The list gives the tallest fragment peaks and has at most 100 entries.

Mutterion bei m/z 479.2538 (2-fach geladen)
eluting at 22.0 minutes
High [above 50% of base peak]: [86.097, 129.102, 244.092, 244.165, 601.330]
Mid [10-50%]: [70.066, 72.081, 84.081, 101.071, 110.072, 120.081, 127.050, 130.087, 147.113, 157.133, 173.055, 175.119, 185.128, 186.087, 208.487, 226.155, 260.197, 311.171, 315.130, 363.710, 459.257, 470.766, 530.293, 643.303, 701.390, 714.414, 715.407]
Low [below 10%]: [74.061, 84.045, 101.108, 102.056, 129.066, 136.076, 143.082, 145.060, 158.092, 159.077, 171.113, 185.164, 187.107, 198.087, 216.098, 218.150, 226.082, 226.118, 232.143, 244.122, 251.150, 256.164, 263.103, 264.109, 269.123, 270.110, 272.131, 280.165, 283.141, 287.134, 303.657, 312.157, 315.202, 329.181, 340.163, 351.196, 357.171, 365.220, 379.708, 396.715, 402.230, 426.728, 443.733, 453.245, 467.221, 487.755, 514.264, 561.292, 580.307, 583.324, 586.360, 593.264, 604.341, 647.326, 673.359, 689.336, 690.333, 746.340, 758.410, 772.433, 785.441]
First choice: GDALAAGSAPK (prob. 0.99)
Modified residues: none; Explained intensity: 61%; Backbone bonds with an ion: 9 of 10; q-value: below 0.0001; Residues whose order the peaks leave open: G1-D2
Interpreted peaks:
imm P 70.066
imm K-NH3 84.081
imm L/I 86.097
int. AG-CO 101.071
imm K 101.108
int. AG 129.066
y1-H2O 129.102
y1-NH3 130.087
int. AA 143.082
a2 145.060
y1 147.113
int. AL-CO 157.133
int. SA 159.077
b2 173.055
int. AL 185.128
a3 216.098
b3-H2O 226.082
y2-H2O 226.155
b3 244.092
y2 244.165
int. ALA 256.164
int. AAGS 287.134
y3 315.202
y4 402.230
y5 459.257
y6 530.293
y7-H2O 583.324
y7 601.330
b8 643.303
y8 714.414

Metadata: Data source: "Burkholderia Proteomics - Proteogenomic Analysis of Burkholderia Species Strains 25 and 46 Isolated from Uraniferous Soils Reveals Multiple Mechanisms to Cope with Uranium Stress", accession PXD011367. Derived from Burkholderia sp. H5.7(2011). Sample conditions: strain: SRS-46; genome: SAMN08567954; material: cells; treatment: uranyl nitrate; dose: 1000 µM uranium; time: 1 day; medium: 4 M medium with 0.04% yeast extract. Digestion: trypsin. Acquisition instrument: Q Exactive.